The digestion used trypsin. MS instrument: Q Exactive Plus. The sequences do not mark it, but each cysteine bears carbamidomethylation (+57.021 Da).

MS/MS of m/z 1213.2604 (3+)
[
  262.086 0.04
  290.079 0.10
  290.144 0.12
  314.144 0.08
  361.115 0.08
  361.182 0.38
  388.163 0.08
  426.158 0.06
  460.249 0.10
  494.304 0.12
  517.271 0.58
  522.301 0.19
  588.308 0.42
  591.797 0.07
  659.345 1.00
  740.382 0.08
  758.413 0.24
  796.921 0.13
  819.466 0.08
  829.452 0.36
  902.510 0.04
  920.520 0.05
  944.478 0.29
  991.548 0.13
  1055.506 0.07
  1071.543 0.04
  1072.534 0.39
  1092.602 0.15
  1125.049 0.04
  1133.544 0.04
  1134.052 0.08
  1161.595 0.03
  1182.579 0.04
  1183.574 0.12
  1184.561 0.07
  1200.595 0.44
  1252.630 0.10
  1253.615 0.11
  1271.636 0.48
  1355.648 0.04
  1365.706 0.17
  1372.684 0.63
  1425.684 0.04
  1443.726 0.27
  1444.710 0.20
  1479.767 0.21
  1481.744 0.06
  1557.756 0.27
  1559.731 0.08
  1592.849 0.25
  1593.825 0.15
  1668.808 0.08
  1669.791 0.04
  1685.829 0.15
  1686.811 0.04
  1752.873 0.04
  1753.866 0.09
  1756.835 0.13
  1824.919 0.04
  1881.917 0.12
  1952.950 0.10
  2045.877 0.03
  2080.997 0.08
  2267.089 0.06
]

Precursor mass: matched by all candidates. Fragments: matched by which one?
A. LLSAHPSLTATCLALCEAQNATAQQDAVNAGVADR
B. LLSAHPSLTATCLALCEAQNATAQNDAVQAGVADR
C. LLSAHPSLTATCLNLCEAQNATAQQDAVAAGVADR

Candidate C: LLSAHPSLTATCLNLCEAQNATAQQDAVAAGVADR. The b and y ions that match come to 12 for A, 12 for B and 33 for C.

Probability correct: 99%
Labelled peaks:
mz,ion
262.09,internal TC
290.08,internal CE
290.14,y2
314.14,internal AQN
361.12,internal CEA
361.18,y3
388.16,internal CLN
460.25,y4
494.30,a5
517.27,y5
522.30,b5
588.31,y6
591.80,y12-18(2+)
659.35,y7
740.38,b14(2+)
758.41,y8
796.92,b15(2+)
819.47,b8
829.45,y9
902.51,b9-18
920.52,b9
944.48,y10
991.55,b10
1055.51,y11-17
1072.53,y11
1092.60,b11
1125.05,b21-17(2+)
1133.54,b21(2+)
1134.05,b21(2+) isotope
1182.58,y12-18
1183.57,y12-17
1184.56,y23-18(2+)
1200.60,y12
1252.63,b12
1253.62,y13-18
1271.64,y13
1355.65,y14-17
1365.71,b13
1372.68,y14
1425.68,y15-18
1443.73,y15
1479.77,b14
1557.76,y16
1592.85,b15
1668.81,y17-17
1685.83,y17
1752.87,b16
1753.87,b16 isotope
1756.84,y18
1881.92,b17
1952.95,b18
2081.00,b19